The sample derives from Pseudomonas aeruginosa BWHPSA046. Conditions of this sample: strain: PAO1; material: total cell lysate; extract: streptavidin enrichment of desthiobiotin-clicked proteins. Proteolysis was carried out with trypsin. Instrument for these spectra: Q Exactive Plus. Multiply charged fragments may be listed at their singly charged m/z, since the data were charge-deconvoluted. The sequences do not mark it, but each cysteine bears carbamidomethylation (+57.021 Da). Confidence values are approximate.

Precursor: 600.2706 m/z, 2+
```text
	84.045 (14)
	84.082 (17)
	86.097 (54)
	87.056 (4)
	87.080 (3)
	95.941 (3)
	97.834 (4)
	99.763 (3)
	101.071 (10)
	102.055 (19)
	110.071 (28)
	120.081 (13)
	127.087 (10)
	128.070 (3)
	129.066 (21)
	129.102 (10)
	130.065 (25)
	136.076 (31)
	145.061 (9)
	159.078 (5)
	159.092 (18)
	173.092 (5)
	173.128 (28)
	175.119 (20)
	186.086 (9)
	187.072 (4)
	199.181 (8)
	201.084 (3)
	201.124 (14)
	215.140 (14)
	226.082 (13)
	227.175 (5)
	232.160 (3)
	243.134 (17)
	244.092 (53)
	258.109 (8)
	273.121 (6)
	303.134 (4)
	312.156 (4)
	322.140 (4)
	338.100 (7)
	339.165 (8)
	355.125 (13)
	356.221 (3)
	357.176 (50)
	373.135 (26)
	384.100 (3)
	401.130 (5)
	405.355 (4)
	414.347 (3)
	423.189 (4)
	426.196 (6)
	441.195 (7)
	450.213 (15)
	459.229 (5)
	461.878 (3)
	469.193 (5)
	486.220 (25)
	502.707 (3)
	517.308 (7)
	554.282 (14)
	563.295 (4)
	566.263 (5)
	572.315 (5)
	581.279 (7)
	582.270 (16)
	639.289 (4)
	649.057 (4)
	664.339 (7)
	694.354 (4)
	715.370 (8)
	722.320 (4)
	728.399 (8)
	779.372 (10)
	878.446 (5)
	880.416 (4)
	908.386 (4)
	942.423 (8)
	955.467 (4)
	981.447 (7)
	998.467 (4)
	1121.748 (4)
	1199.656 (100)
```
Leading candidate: AGEYDTLAM[+15.9949]GR
Estimated confidence: 99%
Close rivals: none
Modified residues: oxidation on M9; Elemental formula: C49H78N14O19S; Calculated monoisotopic mass: 1198.5288 Da; Mass error: -1.8 ppm; Bond coverage: 7 of 10; Source protein: Chemotaxis protein methyltransferase 1 (cheR1, O87131); Location: 155-165
Assigned peaks: 84.045: E-H2O immonium; 86.097: L/I immonium; 101.071: a2; 102.055: E immonium; 129.066: b2; 136.076: Y immonium; 175.119: y1; 258.109: b3; 450.213: y4; 563.295: y5; 664.339: y6; 715.370: y7-CH4SO; 779.372: y7